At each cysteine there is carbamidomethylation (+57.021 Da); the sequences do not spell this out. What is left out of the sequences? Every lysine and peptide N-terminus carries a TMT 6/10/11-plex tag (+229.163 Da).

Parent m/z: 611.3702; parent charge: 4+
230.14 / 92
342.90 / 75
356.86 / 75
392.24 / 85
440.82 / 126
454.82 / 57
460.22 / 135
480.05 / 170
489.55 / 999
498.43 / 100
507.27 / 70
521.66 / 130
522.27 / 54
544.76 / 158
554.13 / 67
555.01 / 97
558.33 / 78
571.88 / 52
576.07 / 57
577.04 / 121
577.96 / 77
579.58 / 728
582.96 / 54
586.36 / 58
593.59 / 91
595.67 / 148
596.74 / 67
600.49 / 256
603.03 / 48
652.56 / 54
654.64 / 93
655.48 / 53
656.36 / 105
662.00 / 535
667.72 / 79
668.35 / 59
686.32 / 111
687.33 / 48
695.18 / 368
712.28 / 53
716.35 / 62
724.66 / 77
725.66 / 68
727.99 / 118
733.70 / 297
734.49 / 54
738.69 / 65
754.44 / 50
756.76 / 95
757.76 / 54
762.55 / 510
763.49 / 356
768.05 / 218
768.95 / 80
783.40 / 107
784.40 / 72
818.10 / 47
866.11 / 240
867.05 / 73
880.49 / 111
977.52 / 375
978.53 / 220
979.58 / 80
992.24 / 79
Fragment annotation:
m/z 460.22: y4
m/z 686.32: y6
m/z 783.40: y7
m/z 392.24: y7²⁺
m/z 880.49: y8
m/z 440.82: y8²⁺
m/z 977.52: y9
m/z 768.05: y12²⁺
m/z 866.11: y14²⁺
m/z 454.82: b6²⁺
m/z 498.43: b7²⁺
m/z 555.01: b8²⁺
m/z 733.70: b9²⁺
m/z 521.66: b10³⁺
m/z 992.24: b14²⁺
m/z 662.00: b14³⁺
m/z 727.99: b16³⁺
m/z 489.55: y9²⁺ or b9³⁺
m/z 687.33: y6 13C
Top candidate: RTPQPVSIKPPPPEVVSR - 0.99
Modifications: only the fixed ones
Molecular formula: C105[13C]8H190N28[15N]2O29
Error: -0.3 ppm
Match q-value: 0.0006
Protein's organism: Mus musculus
Measured neutral mass: 2441.452 Da
Order not shown by the fragments: R1-Q4, P5-V6, P13-E14, S17-R18

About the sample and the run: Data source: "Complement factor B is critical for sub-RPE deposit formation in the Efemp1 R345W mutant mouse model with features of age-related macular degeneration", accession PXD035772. Sample from Mus musculus. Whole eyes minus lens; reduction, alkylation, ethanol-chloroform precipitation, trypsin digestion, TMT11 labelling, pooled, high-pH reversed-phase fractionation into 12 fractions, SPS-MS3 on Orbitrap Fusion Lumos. The enzyme used for digestion was trypsin. MS2 spectra: CID, acquired on Orbitrap Fusion Lumos. Low-resolution MS/MS; allow 0.5 m/z on fragment masses.